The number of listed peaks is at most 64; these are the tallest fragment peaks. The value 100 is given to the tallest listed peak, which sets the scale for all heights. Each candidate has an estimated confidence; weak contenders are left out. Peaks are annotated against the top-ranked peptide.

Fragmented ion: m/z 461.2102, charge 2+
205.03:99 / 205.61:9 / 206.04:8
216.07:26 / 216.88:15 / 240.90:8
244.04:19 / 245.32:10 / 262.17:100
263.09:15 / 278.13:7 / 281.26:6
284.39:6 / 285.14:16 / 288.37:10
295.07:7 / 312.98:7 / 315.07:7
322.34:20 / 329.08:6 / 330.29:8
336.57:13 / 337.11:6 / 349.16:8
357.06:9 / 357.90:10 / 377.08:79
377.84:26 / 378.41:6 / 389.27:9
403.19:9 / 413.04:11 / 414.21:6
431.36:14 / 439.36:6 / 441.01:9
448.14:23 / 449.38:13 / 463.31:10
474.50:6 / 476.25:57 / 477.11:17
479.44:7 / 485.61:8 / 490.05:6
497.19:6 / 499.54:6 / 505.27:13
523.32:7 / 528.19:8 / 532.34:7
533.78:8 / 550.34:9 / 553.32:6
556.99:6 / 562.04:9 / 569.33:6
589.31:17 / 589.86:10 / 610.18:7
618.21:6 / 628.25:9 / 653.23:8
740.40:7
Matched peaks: 205.03 [y1]; 244.04 [b2-H2O]; 262.17 [y2 or b2]; 349.16 [a3]; 377.08 [b3]; 476.25 [b4]; 477.11 [b4 isotope]; 589.31 [b5]
ID: M[+15.9949]NDVIAGW 98%
PTMs: oxidation on M1
Elemental formula: C40H60N10O13S
Calculated mass: 920.4062 Da
Intensity explained: 43%
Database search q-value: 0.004
Order not shown by the fragments: M1-D3, A6-G7

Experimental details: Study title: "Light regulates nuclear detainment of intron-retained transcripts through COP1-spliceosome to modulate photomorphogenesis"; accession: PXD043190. organism=Arabidopsis thaliana. Experimental condition: genotype: DCS5 overexpression (YFP tag); treatment: immunoprecipitation bait DCS5 (YFP tag). Peptides were generated by digestion with trypsin. Recorded with HCD fragmentation (instrument: Orbitrap Fusion). Low-resolution MS/MS; allow 0.5 m/z on fragment masses.